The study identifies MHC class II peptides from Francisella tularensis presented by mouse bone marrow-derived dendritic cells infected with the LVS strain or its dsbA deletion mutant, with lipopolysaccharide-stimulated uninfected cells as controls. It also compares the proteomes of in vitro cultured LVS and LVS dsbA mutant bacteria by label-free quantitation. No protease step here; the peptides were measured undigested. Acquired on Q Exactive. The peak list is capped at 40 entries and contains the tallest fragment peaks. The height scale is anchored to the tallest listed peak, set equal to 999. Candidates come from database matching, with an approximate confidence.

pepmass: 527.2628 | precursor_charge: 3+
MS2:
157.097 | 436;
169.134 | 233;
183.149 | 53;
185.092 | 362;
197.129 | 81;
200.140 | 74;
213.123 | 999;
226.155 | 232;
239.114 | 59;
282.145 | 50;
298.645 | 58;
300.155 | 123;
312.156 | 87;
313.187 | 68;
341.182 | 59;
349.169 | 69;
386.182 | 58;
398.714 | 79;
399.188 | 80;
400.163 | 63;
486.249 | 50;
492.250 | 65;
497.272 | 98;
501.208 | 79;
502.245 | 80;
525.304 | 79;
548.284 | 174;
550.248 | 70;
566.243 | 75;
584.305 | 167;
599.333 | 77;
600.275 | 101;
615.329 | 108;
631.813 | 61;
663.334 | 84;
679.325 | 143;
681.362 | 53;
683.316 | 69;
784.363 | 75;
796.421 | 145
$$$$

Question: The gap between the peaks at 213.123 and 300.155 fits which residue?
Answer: The interval measures 87.032 and matches serine (S), residue mass 87.032.

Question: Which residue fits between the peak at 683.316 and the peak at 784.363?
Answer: The observed gap, 101.047, agrees with the residue mass of threonine (T), 101.048.

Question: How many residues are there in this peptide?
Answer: It contains 15 residues.

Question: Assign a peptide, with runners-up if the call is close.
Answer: SPVDFHTPSSPKSPP
ID confidence: 0.99

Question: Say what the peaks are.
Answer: 157.097 [a2]; 169.134 [int PV-CO]; 185.092 [b2]; 197.129 [int PV]; 213.123 [y2]; 226.155 [int PK]; 239.114 [int HT]; 282.145 [y3-H2O]; 300.155 [y3]; 312.156 [int PVD]; 313.187 [int SPK]; 341.182 [y7-H2O²⁺]; 386.182 [int FHT]; 398.714 [y8²⁺]; 399.188 [b4]; 400.163 [int DFH]; 497.272 [int PSSPK]; 501.208 [int DFHT]; 525.304 [y5]; 584.305 [int PSSPKS]; 631.813 [b12-H2O²⁺]; 681.362 [y7-H2O]; 683.316 [b6]; 784.363 [b7]; 796.421 [y8]

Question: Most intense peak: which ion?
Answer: m/z 213.123 represents y2, namely the last 2 residues (PP), charge 1+.

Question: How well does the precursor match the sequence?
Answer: Calculated m/z: 527.2632; error: -0.8 ppm.